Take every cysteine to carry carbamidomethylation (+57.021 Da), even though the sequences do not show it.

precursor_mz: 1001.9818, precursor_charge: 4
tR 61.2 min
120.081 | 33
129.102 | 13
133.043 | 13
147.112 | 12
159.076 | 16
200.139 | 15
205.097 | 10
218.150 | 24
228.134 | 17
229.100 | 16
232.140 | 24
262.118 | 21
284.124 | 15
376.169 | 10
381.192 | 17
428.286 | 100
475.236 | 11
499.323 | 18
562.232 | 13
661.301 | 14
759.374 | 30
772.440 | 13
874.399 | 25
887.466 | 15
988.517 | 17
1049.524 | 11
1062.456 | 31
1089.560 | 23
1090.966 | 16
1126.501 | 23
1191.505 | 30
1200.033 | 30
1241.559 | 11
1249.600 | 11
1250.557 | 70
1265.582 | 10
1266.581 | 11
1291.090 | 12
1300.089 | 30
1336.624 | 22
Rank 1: DAPMFVVGVNEHEYKPELDIISNASCTTN[Deamidated]CLAPLAK (90%)
Modified residues: deamidation on N29
Theoretical neutral mass: 4003.9006 Da
Precursor error: -0.6 ppm
Intensity explained: 50%
Bond coverage: 13 of 35
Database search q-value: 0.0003
Observed mass: 4003.898 Da
Stretches of unproven order: D1-P3, M4-F5, V7-A24, C30-L31, P33-L34
Peak annotations: 147.112 y1, 218.150 y2, 428.286 y4, 499.323 y5, 772.440 y7, 887.466 y8, 988.517 y9, 1089.560 y10, 1249.600 y11, 1336.624 y12, 284.124 b3, 562.232 b5, 661.301 b6, 129.102 y1-18, 200.139 y2-18, 159.076 a2, 229.100 int PM, 376.169 int PMF, 475.236 int PMFV, 120.081 immonium F, 133.043 immonium C(cam)

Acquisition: The sample: organism: Glycine max; material: soybean protein isolate; extract: alkaline extraction, acid precipitation, soluble at pH 7.2, ultrafiltration 3 kDa. For digestion, trypsin was used. Data were collected with HCD fragmentation on Orbitrap Exploris 480.